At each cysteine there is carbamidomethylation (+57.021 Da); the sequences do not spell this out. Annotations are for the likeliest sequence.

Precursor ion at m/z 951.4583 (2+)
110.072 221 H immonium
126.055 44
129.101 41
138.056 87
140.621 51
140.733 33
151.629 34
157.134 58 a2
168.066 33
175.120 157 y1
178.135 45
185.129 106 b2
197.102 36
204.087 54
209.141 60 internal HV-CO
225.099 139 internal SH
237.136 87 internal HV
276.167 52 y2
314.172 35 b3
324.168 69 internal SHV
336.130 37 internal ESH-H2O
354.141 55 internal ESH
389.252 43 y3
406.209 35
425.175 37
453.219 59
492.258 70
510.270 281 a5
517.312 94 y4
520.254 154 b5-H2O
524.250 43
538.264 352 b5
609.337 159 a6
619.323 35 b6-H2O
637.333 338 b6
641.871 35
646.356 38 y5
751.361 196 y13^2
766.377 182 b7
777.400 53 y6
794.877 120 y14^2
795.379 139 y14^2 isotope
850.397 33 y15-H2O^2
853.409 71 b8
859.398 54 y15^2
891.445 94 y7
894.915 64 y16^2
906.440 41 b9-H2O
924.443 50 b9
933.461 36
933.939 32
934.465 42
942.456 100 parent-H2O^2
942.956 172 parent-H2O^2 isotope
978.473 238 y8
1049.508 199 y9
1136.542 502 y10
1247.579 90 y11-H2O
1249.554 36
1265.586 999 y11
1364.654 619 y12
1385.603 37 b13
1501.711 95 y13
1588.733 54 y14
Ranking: {"LAESHVESASNMEQLTR": 0.99}
PTMs: none; Molecular formula: C77H128N24O30S; Precursor error: +3.8 ppm; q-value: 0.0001; Residues whose order the peaks leave open: none

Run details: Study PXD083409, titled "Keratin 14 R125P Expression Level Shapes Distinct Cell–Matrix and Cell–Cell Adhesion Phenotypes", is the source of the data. The sample was taken from Homo sapiens. Protein digestion was performed with trypsin. Data acquired on Q Exactive HF.